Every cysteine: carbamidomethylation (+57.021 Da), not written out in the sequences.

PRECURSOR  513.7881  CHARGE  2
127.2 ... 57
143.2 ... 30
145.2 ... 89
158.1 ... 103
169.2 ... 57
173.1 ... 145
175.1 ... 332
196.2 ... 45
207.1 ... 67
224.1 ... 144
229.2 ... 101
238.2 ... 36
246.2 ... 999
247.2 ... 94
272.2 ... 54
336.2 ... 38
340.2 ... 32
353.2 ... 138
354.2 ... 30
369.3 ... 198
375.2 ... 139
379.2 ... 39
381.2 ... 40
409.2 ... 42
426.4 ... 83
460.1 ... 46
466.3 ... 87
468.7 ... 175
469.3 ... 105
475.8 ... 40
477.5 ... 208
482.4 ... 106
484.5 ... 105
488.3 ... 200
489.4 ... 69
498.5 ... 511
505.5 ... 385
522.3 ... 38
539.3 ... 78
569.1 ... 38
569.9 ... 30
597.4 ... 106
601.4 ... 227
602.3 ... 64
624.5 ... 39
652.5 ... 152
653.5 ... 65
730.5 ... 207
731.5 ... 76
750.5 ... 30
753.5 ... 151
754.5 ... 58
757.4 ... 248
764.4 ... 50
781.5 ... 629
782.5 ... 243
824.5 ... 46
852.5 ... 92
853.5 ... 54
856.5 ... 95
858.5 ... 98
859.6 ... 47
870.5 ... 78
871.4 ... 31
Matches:
  (ac)-RAPVVSEAR (95%)
Modifications: acetylation on the N-terminus
Chemical formula: C43H75N15O14
Monoisotopic mass: 1025.5618 Da
Precursor mass error: -0.1 ppm
Matched intensity: 43%
Backbone bonds with an ion: 5 of 8
Measured neutral mass: 1025.562 Da
Peak identities: {"246.2": "y2", "781.5": "b7", "175.1": "y1", "757.4": "y7", "782.5": "b7+i", "652.5": "b6", "753.5": "a7", "375.2": "y3", "158.1": "y1-NH3", "229.2": "y2-NH3", "852.5": "b8", "466.3": "b4", "653.5": "b6+i", "853.5": "b8+i", "764.4": "b7-NH3", "824.5": "a8", "379.2": "y7(2+)"}

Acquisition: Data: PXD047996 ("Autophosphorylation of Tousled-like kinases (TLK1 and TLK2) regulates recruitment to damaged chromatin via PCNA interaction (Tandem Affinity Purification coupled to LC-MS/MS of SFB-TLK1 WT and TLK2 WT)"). organism=Homo sapiens. Sample conditions: strain: HEK293T; material: cell lysate, soluble fraction; genotype: overexpression of SFB-tagged TLK2 wild type; treatment: bait SFB-TLK2; time: 24 hours after transfection; medium: DMEM with 10% fetal bovine serum; extract: tandem affinity purification (streptavidin, S-protein). Measurements were performed with Orbitrap Fusion as the instrument. Fragments were measured at unit resolution, so match them within 0.5 m/z.